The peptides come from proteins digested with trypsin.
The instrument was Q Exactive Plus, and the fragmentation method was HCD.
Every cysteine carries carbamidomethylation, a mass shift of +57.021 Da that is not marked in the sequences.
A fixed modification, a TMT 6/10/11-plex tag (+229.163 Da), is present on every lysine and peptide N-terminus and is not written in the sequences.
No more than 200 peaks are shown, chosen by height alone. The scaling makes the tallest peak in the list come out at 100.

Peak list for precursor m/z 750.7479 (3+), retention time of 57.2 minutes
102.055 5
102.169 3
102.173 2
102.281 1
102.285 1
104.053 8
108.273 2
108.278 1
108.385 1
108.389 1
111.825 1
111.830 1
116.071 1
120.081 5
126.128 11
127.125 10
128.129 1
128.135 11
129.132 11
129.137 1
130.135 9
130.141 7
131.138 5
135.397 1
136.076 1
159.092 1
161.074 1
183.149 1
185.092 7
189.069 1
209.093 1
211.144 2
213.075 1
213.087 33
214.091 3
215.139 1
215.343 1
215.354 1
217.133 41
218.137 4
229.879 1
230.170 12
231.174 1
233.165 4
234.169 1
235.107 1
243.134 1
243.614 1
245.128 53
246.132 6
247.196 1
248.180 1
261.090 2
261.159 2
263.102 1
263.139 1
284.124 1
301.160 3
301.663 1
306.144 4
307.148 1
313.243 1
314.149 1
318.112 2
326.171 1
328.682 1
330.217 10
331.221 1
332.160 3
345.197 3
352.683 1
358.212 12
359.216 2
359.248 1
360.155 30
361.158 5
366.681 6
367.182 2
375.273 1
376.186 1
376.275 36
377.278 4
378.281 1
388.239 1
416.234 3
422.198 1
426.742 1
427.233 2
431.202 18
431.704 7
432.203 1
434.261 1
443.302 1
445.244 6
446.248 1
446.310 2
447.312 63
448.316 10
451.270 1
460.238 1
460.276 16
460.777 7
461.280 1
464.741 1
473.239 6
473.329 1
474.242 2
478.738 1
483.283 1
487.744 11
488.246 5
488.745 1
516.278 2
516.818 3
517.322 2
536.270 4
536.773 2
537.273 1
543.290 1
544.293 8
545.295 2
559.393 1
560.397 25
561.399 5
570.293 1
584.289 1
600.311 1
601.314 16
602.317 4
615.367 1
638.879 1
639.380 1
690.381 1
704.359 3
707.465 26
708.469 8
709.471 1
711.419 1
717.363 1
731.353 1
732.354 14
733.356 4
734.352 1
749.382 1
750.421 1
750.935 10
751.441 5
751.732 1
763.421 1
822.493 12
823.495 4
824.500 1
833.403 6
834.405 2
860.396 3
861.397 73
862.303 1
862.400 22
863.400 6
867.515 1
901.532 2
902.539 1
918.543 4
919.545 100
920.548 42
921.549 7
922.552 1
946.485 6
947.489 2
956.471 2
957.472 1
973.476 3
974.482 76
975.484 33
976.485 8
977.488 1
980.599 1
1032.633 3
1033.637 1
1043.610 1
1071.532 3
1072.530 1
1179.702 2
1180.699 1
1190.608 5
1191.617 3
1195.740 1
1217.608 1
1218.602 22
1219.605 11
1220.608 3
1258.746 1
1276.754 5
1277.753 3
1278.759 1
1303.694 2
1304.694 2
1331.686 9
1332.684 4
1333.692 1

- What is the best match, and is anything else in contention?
  DAQGMELPFIPDFLAK
Assignment confidence: almost certain, 99%
Not ruled out: none in contention

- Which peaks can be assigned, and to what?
  376.275,y1
447.312,y2
560.397,y3
707.465,y4
822.493,y5
919.545,y6
460.276,y6^2
1032.633,y7
516.818,y7^2
1179.702,y8
1276.754,y9
638.879,y9^2
345.197,b1
416.234,b2
544.293,b3
601.314,b4
732.354,b5
861.397,b6
974.482,b7
1071.532,b8
1218.602,b9
1331.686,b10
359.248,y1-NH3
901.532,y6-H2O
451.270,y6-H2O^2
1258.746,y9-H2O
584.289,b4-NH3
956.471,b7-H2O
388.239,a2
704.359,a5
833.403,a6
946.485,a7
1190.608,a9
1303.694,a10
161.074,GM-CO internal
183.149,LP-CO internal
185.092,PD-CO internal
189.069,GM internal
211.144,LP internal
213.087,PD internal
215.139,EL-CO internal
217.133,PF-CO internal
233.165,FI-CO internal
235.107,DF-CO internal
243.134,EL internal
245.128,PF internal
261.090,ME internal
261.159,FI internal
263.102,DF internal
318.112,GME internal
326.171,IPD internal
358.212,LPF internal
360.155,PDF internal
376.186,DFL internal
473.239,FIPD internal
570.293,PFIPD internal
717.363,PFIPDF internal
102.055,imm. E
104.053,imm. M
120.081,imm. F
230.170,whole tag
126.128,tag reporter
127.125,tag reporter
128.129,tag reporter
128.135,tag reporter
129.132,tag reporter
129.137,tag reporter
130.135,tag reporter
130.141,tag reporter
131.138,tag reporter
214.091,PD internal M+1
218.137,PF-CO internal M+1
231.174,whole tag M+1
234.169,FI-CO internal M+1
246.132,PF internal M+1
359.216,LPF internal M+1
361.158,PDF internal M+1
377.278,y1 M+1
378.281,y1 M+2
448.316,y2 M+1
460.777,y6^2 M+1
461.280,y6^2 M+2
474.242,FIPD internal M+1
517.322,y7^2 M+1
545.295,b3 M+1
561.399,y3 M+1
602.317,b4 M+1
639.380,y9^2 M+1
708.469,y4 M+1
709.471,y4 M+2
733.356,b5 M+1
823.495,y5 M+1
824.500,y5 M+2
834.405,a6 M+1
862.400,b6 M+1
863.400,b6 M+2
902.539,y6-H2O M+1
920.548,y6 M+1
921.549,y6 M+2
922.552,y6 M+3
947.489,a7 M+1
957.472,b7-H2O M+1
975.484,b7 M+1
976.485,b7 M+2
977.488,b7 M+3
1033.637,y7 M+1
1072.530,b8 M+1
1180.699,y8 M+1
1191.617,a9 M+1
1219.605,b9 M+1
1220.608,b9 M+2
1277.753,y9 M+1
1278.759,y9 M+2
1304.694,a10 M+1
1332.684,b10 M+1
1333.692,b10 M+2

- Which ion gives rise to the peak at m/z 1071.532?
  The ion at m/z 1071.532 is b8, corresponding to the first 8 residues (DAQGMELP), charge 1+.